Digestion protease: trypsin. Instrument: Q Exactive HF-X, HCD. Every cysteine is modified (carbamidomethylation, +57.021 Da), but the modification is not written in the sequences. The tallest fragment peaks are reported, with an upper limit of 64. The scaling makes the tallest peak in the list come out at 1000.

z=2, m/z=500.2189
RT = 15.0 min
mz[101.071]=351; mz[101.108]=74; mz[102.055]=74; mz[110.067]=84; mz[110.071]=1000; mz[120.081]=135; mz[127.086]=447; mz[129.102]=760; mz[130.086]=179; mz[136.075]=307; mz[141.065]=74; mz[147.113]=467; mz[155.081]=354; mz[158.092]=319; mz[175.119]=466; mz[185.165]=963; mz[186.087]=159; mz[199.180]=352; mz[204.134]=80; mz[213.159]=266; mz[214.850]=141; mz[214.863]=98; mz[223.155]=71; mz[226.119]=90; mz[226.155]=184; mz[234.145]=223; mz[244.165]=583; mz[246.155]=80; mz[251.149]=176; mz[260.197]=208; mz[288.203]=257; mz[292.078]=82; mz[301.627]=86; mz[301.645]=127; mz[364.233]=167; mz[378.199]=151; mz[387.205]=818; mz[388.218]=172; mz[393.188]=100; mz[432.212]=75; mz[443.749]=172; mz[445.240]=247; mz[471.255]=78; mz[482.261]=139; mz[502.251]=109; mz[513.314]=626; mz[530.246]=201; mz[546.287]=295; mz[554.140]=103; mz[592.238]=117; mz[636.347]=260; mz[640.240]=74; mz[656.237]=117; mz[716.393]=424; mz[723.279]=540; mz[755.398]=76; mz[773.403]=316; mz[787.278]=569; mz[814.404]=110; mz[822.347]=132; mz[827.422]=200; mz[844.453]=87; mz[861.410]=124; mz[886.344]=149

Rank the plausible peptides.
IVMCM[+15.9949]DSK 0.85; or IVM[+15.9949]CMDSK 0.15
Localization is not certain.

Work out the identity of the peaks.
[(147.113, "y1"), (234.145, "y2"), (656.237, "y5"), (787.278, "y6"), (886.344, "y7"), (213.159, "b2"), (129.102, "y1-H2O"), (130.086, "y1-NH3"), (592.238, "y5-CH4SO"), (723.279, "y6-CH4SO"), (822.347, "y7-CH4SO"), (185.165, "a2"), (101.108, "imm. K")]

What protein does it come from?
Sushi repeat-containing protein SRPX (srpx.L, A0A974DMJ7), residues 149 to 156.

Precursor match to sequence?
m/z (calc) = 500.2190; error = -0.3 ppm.